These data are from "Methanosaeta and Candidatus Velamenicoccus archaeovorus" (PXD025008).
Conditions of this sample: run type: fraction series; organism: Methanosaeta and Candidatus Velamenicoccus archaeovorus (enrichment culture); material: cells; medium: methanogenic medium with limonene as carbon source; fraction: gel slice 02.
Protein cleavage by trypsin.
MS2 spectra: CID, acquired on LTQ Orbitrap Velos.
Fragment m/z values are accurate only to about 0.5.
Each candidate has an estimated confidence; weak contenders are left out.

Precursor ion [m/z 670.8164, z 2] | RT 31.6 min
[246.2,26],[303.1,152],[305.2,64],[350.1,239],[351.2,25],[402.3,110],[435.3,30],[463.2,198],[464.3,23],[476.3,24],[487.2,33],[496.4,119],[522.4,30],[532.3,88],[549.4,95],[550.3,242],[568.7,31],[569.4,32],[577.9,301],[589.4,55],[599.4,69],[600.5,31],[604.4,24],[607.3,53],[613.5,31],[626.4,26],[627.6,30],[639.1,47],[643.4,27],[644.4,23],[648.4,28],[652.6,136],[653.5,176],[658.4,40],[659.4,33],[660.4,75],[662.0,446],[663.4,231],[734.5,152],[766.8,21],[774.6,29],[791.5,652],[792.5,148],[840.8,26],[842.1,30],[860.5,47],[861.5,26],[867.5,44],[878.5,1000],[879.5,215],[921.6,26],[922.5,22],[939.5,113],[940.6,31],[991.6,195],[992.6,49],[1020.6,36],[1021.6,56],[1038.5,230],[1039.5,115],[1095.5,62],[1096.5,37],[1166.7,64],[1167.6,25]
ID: DAYLSGANM(+15.99)VGAR - 99%
Mods: oxidation on M9 | Calculated mass: 1339.6190 Da | Mass error: -0.6 ppm | Cleavages seen: 12 of 12 | Stretches of unproven order: none
Assignments:
  246.2 y_2
  303.1 y_3
  350.1 b_3
  351.2 b_3 isotope
  402.3 y_4
  435.3 a_4
  463.2 b_4
  464.3 b_4 isotope
  496.4 y_10++
  522.4 a_5
  532.3 b_5-H2O or y_5-NH3
  549.4 y_5
  550.3 b_5
  577.9 y_11++
  589.4 b_6-H2O
  607.3 b_6
  613.5 y_12++
  660.4 b_7-H2O
  662.0 prec-H2O++
  663.4 y_6
  734.5 y_7
  791.5 y_8
  792.5 b_8
  860.5 y_9-H2O
  878.5 y_9
  879.5 y_9 isotope
  939.5 b_9
  940.6 b_9 isotope
  991.6 y_10
  992.6 y_10 isotope
  1020.6 b_10-H2O
  1038.5 b_10
  1039.5 b_10 isotope
  1095.5 b_11
  1096.5 b_11 isotope
  1166.7 b_12
  1167.6 b_12 isotope